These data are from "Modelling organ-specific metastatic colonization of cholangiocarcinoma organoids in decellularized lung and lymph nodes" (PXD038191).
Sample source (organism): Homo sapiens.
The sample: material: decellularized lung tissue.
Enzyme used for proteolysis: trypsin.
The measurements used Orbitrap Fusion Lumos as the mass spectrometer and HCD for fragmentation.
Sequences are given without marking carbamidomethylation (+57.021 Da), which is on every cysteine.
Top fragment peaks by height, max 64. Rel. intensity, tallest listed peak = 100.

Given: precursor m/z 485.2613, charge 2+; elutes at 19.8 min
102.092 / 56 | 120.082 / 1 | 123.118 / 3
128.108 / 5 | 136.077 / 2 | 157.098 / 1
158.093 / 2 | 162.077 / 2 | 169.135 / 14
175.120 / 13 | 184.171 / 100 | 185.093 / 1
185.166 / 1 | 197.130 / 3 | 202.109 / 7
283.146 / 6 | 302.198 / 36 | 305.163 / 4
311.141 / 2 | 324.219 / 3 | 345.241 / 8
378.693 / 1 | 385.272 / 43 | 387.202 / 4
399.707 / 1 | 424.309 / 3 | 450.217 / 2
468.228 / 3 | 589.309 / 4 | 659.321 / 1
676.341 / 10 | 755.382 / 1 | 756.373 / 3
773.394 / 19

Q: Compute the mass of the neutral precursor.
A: The neutral mass is 968.508 Da, from (m/z − 1.00728) × 2.

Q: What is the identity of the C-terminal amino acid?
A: It is arginine (R).

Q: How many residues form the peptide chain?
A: 9 residues in total.

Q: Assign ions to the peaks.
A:
ion	m/z
y1	175.12
y5	589.31
y6	676.34
y7	773.39
y7^2	387.20
b2	197.13
y1-NH3	158.09
y6-NH3	659.32
y7-H2O	755.38
y7-NH3	756.37
a2	169.14

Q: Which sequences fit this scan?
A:
1) PVPSGTQQR | near certain, 99%

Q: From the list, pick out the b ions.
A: b2.